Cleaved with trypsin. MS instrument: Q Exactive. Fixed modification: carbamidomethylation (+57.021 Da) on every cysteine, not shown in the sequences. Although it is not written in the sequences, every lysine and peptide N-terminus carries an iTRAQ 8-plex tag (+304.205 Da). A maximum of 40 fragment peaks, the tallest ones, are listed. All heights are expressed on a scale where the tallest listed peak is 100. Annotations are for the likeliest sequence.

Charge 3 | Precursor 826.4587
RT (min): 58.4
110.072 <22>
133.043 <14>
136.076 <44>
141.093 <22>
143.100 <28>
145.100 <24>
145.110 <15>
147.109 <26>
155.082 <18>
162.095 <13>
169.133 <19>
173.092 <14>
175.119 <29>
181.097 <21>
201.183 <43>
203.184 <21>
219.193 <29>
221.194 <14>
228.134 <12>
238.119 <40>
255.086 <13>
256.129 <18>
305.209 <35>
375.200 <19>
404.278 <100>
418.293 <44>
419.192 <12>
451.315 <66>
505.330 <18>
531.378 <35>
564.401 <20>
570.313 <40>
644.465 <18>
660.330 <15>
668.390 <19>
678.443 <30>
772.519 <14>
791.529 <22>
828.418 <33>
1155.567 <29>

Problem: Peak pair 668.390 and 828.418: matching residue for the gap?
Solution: The separation is 160.028, consistent with cysteine (C) with carbamidomethylation at residue mass 160.031.

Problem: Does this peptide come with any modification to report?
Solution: The answer is no.

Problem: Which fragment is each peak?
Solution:
451.32  y1
564.40  y2
678.44  y3
791.53  y4
404.28  b1
505.33  b2
668.39  b3
828.42  b4
1155.57  b7
238.12  int(PGT-H2O)
256.13  int(PGT)
419.19  int(PGTY)
133.04  C(cam) immonium
136.08  Y immonium
305.21  cleaved tag

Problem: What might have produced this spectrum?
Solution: VTYCPTEPGTYIINIK [99%]

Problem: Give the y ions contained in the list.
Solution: y1, y2, y3 and y4.

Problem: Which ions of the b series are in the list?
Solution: b1, b2, b3, b4 and b7.

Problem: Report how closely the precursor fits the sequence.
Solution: The expected m/z is 826.4572, making the error +1.8 ppm.